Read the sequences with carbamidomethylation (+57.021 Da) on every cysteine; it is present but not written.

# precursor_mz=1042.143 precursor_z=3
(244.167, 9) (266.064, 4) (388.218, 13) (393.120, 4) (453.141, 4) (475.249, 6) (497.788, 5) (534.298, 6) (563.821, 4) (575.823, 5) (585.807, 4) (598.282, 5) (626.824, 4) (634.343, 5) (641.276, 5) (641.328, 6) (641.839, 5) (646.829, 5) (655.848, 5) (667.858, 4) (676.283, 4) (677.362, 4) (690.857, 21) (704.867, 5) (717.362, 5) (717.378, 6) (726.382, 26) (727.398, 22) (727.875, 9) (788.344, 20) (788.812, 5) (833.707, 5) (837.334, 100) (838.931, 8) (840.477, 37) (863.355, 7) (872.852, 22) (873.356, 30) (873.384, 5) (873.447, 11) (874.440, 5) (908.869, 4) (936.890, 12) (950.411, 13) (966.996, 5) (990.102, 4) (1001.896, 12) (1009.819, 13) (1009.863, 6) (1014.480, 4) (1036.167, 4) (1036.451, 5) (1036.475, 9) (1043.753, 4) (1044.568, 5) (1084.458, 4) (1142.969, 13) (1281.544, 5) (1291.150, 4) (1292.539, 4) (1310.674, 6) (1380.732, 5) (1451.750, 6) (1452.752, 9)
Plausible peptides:
1. KPSLVSDLPWEGAAPQS(ph)PSFSGSEDSGSPK | 0.90
Molecular formula: C133H203N34O51P
Theoretical neutral mass: 3123.4074 Da
Intensity explained: 68%
Protein: Beta-2-syntrophin (SNTB2, Q13425)
Protein's organism: Homo sapiens
Residues the ladder does not order: K1-D7, P9-E11, G12-A13, P18-S19, S21-D25, G27-S28, P29-K30
Labelled peaks: y(2) 244.17; y(4) 388.22; y(5) 475.25; b(11)++ 626.82; y(13)++ 641.28; b(12)-NH3++ 646.83; b(13)++ 690.86; b(14)-H2O++ 717.38; b(14)++ 726.38; b(7) 727.40; y(8)-H2O 788.34; y(15)++ 788.81; y(16)++ 837.33; b(16)++ 838.93; b(8) 840.48; y(17)++ 872.85; y(17)++ M+1 873.36; b(17)-H3PO4++ 873.45; y(19)++ 936.89; y(10) 950.41; b(19)++ 1014.48; precursor-NH3+++ 1036.48; y(22)++ 1142.97; y(13) 1281.54; b(13) 1380.73; b(14) 1451.75; b(14) M+1 1452.75

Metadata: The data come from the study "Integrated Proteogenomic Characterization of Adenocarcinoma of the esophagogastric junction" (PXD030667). This one is from Homo sapiens. Enzyme: trypsin. Mass spectrometer: autoflex.